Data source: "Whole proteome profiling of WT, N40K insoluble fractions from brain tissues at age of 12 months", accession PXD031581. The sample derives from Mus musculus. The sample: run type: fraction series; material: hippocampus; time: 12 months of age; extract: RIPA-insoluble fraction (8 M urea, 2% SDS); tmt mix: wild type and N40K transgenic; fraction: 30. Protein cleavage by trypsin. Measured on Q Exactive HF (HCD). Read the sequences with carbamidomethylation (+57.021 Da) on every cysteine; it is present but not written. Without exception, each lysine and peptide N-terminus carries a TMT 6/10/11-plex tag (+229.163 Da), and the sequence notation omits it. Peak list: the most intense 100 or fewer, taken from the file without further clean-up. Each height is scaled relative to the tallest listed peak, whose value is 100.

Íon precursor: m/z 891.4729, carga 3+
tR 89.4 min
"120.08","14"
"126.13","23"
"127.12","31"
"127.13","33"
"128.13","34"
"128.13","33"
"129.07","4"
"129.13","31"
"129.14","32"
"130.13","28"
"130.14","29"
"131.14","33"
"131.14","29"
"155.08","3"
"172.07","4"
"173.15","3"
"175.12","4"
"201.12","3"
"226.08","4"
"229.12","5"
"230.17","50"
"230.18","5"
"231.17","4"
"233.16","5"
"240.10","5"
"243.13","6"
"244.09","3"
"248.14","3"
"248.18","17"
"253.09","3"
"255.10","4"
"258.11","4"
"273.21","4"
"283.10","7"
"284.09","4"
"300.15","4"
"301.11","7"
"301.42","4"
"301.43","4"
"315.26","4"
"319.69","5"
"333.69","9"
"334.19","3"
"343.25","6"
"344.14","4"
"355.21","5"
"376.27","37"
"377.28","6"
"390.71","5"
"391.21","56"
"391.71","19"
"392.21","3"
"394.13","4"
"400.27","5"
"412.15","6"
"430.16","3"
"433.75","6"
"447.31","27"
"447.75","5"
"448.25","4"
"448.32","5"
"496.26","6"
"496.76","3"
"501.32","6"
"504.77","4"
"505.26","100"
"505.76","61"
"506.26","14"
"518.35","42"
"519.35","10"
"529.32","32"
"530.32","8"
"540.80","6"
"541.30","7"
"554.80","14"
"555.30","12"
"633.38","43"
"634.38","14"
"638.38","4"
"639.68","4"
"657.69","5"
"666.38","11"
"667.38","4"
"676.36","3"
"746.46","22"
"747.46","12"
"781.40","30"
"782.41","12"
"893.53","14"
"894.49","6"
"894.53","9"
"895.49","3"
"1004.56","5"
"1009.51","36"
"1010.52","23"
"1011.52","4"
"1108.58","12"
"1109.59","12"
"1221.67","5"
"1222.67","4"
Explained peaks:
y1 +K: 376.27
b1 +L: 343.25
b2 +G: 400.27
b3 +E: 529.32
b4 +H: 666.38
b4^2: 333.69
b5 +N[Deamidated]: 781.40
b5^2: 391.21
b6 +I: 894.49
b6^2: 447.75
b7 +D: 1009.51
b7^2: 505.26
b8 +V: 1108.58
b8^2: 554.80
b9 +L: 1221.67
b7-18^2: 496.26
a1: 315.26
a3: 501.32
a4: 638.38
int N[Deamidated]I-28: 201.12
int EGG-18: 226.08
int N[Deamidated]I: 229.12
int EQ-18: 240.10
int LE: 243.13
int EGG: 244.09
int HN[Deamidated]: 253.09
int EQ: 258.11
int LEG: 300.15
int N[Deamidated]ID: 344.14
Imm-F: 120.08
cleaved tag: 230.17
reporter ion: 126.13
reporter ion: 127.12
reporter ion: 127.13
reporter ion: 128.13
reporter ion: 128.13
reporter ion: 129.13
reporter ion: 129.14
reporter ion: 130.13
reporter ion: 130.14
reporter ion: 131.14
reporter ion: 131.14
cleaved tag+i: 231.17
b4^2+i: 334.19
y1+i: 377.28
b5^2+i: 391.71
b5^2+2i: 392.21
b6^2+i: 448.25
b7-18^2+i: 496.76
b7^2+i: 505.76
b7^2+2i: 506.26
b3+i: 530.32
b8^2+i: 555.30
b4+i: 667.38
b5+i: 782.41
b6+i: 895.49
b7+i: 1010.52
b7+2i: 1011.52
b8+i: 1109.59
b9+i: 1222.67
Peptide: LGEHN[Deamidated]IDVLEGGEQFIDAEK [strong]
Modifications: deamidation on N5 | Explained intensity: 75% | Cleavages seen: 10 of 19 | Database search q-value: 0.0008 | Residues whose order the peaks leave open: E10-E19